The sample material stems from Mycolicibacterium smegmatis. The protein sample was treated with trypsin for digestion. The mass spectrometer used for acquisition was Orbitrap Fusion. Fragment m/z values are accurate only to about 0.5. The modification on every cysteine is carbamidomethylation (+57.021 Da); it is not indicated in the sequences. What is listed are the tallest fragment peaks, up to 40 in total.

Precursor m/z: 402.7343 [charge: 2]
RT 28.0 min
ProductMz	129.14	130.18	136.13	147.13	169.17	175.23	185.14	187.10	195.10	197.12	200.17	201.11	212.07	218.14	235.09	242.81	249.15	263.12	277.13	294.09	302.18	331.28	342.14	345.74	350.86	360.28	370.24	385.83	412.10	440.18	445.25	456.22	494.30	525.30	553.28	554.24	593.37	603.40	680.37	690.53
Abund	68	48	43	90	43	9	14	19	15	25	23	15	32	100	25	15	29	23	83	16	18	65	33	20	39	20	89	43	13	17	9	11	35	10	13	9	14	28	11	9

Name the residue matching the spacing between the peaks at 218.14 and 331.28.
The peaks are 113.14 apart, matching leucine or isoleucine (L/I) with residue mass 113.08.

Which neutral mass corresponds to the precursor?
803.454 Da, obtained as 2 × (m/z − 1.00728).

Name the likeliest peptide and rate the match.
NPVYLAK - 0.99

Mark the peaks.
- y1-H2O, 129.14
- imm Y, 136.13
- y1, 147.13
- b2-NH3, 195.10
- y2-H2O, 200.17
- b2, 212.07
- y2, 218.14
- b3-NH3, 294.09
- y3, 331.28
- y6++, 345.74
- b4-H2O, 456.22
- y4, 494.30
- y5, 593.37
- y6, 690.53

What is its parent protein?
Luciferase-like protein (MSMEI_5564, I7GFN4), residues 90 to 96.

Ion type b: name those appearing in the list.
b2.